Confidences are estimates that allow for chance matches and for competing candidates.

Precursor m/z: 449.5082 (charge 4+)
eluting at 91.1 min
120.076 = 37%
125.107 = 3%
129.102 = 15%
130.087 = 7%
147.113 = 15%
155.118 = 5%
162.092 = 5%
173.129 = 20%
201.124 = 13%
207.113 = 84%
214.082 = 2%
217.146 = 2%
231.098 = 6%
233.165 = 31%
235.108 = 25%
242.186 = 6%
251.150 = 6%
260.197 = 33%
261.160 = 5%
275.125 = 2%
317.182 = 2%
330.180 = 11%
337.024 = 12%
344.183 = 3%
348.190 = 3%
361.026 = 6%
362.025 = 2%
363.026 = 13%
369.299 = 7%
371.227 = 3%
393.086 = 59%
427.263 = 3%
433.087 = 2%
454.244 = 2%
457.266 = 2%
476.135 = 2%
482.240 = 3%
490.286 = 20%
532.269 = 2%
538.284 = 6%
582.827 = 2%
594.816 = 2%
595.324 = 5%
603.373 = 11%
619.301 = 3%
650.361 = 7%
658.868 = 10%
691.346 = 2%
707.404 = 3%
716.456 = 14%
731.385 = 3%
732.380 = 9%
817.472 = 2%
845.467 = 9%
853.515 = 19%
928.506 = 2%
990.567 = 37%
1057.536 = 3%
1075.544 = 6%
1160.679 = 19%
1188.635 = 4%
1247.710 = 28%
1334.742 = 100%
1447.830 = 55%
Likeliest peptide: LSFLSSGLHHLITELK - 0.99
PTMs: none
Calculated monoisotopic mass: 1794.0040 Da
Error: -0.2 ppm
Share of listed intensity explained: 72%
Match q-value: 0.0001
Source protein: Merozoite surface protein 1 (MSP1, Q8I0U8)
Location: 1193-1208
Residues the ladder does not order: L1-S2, G7-L8, T13-E14
Interpreted peaks: 147.11 y1+; 260.20 y2+; 490.29 y4+; 603.37 y5+; 716.46 y6+; 853.52 y7+; 427.26 y7++; 990.57 y8+; 1160.68 y10+; 1247.71 y11+; 1334.74 y12+; 1447.83 y13+; 201.12 b2+; 348.19 b3+; 129.10 y1-H2O+; 130.09 y1-NH3+; 242.19 y2-H2O+; 371.23 y3-H2O+; 658.87 y12-H2O++; 330.18 b3-H2O+; 173.13 a2+; 207.11 SF-CO internal; 231.10 TE internal; 233.17 FL-CO internal; 235.11 SF internal; 251.15 LH internal; 261.16 FL internal; 275.13 HH internal; 344.18 ITE internal; 457.27 LITE internal

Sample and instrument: Biological source: Plasmodium falciparum 3D7. Recorded for this sample: strain: 3D7; material: schizont-stage parasites (saponin-lysed infected erythrocytes); treatment: vehicle (DMSO); time: 11 hours labelling, 34 to 45 hours post-invasion; medium: RPMI 1640 with Albumax II; extract: YnMyr-labelled proteins, neutravidin enriched. Digested with trypsin. Source instrument: Q Exactive.